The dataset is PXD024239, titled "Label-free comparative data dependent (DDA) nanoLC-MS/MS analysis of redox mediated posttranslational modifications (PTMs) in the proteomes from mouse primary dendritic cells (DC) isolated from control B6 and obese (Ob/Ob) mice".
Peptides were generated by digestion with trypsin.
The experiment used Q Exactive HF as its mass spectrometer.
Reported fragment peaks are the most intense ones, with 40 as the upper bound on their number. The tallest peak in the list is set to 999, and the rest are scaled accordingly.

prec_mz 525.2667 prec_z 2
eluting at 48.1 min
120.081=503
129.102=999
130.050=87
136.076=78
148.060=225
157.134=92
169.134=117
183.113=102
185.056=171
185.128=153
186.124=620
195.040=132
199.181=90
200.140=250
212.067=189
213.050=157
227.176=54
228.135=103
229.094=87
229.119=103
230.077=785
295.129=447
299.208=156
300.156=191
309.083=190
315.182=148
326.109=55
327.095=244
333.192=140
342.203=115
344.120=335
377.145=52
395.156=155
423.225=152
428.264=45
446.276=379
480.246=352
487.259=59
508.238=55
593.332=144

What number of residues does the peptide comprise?
9 residues in total.

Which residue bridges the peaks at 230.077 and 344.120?
The match is asparagine (N): gap 114.043, residue mass 114.043.

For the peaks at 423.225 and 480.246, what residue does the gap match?
Peak-to-peak difference 57.021; matches glycine (G), residue mass 57.021.

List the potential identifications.
DNNLLGKFE, 99%

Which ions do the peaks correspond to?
{"120.081": "imm. F", "130.050": "y1-18", "148.060": "y1", "186.124": "GK internal", "199.181": "LL-28 internal", "200.140": "NL-28 internal", "212.067": "b2-18", "213.050": "b2-17", "227.176": "LL internal", "228.135": "NL internal", "229.094": "NN internal", "230.077": "b2", "295.129": "y2", "299.208": "LGK internal", "326.109": "b3-18", "327.095": "b3-17", "333.192": "GKF internal", "344.120": "b3", "423.225": "y3", "446.276": "LGKF internal", "480.246": "y4", "593.332": "y5"}

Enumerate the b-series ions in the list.
b2 and b3.

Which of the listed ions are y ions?
y1, y2, y3, y4 and y5.